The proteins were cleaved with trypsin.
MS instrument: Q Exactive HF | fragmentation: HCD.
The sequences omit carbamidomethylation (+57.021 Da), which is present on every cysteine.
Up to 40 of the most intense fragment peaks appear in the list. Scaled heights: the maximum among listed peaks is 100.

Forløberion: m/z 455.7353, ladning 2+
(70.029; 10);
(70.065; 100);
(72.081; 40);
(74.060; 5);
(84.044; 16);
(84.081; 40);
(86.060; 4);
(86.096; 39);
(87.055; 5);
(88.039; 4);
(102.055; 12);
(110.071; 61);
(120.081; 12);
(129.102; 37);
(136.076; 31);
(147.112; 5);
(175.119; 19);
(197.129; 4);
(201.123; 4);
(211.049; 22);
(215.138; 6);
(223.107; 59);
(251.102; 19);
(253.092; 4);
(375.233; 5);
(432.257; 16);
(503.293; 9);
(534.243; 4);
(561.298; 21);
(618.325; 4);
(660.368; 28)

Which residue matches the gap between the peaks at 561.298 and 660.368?
A residue mass of 99.068, that of valine (V), matches the observed gap of 99.070.

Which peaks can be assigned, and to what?
223.11 = a(2), 72.08 = immonium V, 136.08 = immonium Y, 660.37 = y(6), 561.30 = y(5), 175.12 = y(1), 251.10 = b(2), 84.04 = immonium E-H2O, 432.26 = y(4), 102.06 = immonium E

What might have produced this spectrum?
SYVESVAR
Reliability: firm, 99%

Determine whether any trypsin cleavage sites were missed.
The peptide contains none.

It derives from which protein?
Tensin-1 (TNS1, Q9HBL0), residues 1128 to 1135.